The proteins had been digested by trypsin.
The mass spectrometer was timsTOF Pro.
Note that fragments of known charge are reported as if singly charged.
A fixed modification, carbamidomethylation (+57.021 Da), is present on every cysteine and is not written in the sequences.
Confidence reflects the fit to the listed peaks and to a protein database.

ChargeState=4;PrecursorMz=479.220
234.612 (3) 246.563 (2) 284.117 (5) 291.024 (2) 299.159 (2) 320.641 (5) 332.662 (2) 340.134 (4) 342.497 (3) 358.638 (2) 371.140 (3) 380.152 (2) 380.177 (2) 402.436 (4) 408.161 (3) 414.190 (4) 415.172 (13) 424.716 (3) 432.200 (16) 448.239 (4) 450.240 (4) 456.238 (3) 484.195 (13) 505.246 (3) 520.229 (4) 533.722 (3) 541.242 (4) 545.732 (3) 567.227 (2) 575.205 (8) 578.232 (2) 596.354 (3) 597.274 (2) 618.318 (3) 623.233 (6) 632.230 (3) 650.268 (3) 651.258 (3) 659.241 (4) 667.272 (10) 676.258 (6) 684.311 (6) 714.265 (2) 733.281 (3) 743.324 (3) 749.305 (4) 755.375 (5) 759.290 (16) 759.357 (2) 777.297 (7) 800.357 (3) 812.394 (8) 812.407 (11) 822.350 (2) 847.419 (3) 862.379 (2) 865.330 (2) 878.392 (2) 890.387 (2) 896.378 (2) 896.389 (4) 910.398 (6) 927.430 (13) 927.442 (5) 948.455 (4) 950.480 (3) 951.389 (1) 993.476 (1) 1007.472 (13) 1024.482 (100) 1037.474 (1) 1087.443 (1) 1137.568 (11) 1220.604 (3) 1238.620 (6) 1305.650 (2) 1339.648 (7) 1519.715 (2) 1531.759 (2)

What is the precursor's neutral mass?
Applying (m/z − 1.00728) × 4 yields 1912.851 Da.

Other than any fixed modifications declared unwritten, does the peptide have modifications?
No modification to report.

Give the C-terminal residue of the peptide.
It is lysine (K).

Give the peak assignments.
{"b3-H2O": 340.134, "b7-H2O++": 380.152, "b4": 415.172, "b5": 575.205, "y5": 618.318, "b6": 676.258, "a7": 749.305, "y6": 755.375, "b7-H2O": 759.290, "b7": 777.297, "y7": 812.407, "b8": 890.387, "y8-NH3": 910.398, "y8": 927.430, "y9-NH3": 1007.472, "y9": 1024.482, "y10": 1137.568, "y11-H2O": 1220.604, "y11": 1238.620, "y12": 1339.648}

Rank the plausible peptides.
HGYGCTTLPDGHREEGK - firm, 99%

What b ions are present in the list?
b4, b5, b6, b7 and b8.